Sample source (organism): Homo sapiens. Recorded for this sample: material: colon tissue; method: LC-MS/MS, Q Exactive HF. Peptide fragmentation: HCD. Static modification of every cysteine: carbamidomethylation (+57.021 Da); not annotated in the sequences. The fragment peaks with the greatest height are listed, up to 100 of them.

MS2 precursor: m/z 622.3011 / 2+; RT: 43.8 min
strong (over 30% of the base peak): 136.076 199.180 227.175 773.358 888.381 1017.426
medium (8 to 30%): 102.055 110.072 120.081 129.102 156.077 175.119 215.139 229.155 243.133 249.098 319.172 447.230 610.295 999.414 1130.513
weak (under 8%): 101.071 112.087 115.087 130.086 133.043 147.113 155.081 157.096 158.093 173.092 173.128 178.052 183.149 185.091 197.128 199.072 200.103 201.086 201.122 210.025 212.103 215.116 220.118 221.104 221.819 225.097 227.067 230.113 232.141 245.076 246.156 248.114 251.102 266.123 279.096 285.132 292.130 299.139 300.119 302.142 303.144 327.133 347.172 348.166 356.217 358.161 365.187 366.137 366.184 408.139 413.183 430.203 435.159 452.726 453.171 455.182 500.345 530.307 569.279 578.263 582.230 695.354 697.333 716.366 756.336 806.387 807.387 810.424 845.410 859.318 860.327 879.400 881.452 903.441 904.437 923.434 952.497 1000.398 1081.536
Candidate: LLEDYYQSGR, probability 99%
Modified residues: none
Elemental formula: C55H82N14O19
Monoisotopic mass: 1242.5881 Da
Error: -0.3 ppm
From protein: ATP-binding cassette sub-family D member 3 (ABCD3, P28288)
Residues: 353-362
Taxon: Homo sapiens
Precursor neutral mass: 1242.588 Da
Peak annotations:
175.119 → y1+
232.141 → y2+
319.172 → y3+
447.230 → y4+
610.295 → y5+
773.358 → y6+
888.381 → y7+
1017.426 → y8+
1130.513 → y9+
227.175 → b2+
356.217 → b3+
158.093 → y1-NH3+
215.116 → y2-NH3+
302.142 → y3-NH3+
430.203 → y4-NH3+
756.336 → y6-NH3+
999.414 → y8-H2O+
1000.398 → y8-NH3+
199.180 → a2+
215.139 → internal-LE-CO
227.067 → internal-ED-H2O
243.133 → internal-LE
245.076 → internal-ED
251.102 → internal-DY-CO
279.096 → internal-DY
292.130 → internal-YQ
299.139 → internal-YY-CO
327.133 → internal-YY
358.161 → internal-LED
408.139 → internal-EDY
101.071 → Q immonium
102.055 → E immonium
112.087 → R-NH3 immonium
136.076 → Y immonium